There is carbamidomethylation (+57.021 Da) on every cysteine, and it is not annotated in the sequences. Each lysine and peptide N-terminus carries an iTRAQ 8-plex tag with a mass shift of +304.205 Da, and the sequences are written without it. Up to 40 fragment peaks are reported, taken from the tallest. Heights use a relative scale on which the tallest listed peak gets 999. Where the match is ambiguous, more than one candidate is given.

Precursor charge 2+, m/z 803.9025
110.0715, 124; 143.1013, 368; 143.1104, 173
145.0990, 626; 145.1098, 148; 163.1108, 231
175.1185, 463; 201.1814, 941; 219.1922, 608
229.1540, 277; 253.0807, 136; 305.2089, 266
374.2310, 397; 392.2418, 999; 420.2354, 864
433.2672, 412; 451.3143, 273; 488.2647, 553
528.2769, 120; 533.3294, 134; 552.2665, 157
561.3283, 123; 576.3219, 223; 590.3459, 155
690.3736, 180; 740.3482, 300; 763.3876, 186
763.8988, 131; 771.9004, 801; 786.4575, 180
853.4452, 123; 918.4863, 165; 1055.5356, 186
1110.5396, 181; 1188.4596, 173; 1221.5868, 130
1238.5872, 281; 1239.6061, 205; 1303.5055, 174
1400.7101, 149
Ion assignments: 771.90 p-CH4SO++, 488.26 y4-CH4SO, 175.12 y1, 433.27 b1, 740.35 y6-CH4SO, 1055.54 b6, 1110.54 y9-CH4SO, 690.37 b3, 552.27 y4, 533.33 a2, 110.07 imm H, 561.33 b2, 528.28 b6++
Top candidate: QQELHDM(ox)MVR
Probability correct: 55%
Other contenders: QQELHDMM(ox)VR (confidence 45%)
Measured neutral mass: 1605.790 Da

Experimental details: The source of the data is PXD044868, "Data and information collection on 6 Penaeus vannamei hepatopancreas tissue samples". The sample was prepared from Penaeus vannamei. Recorded for this sample: material: hepatopancreas; treatment: white spot syndrome virus infection; time: 12 h post infection. Digestion was done with trypsin. Analysis was carried out on Q Exactive HF.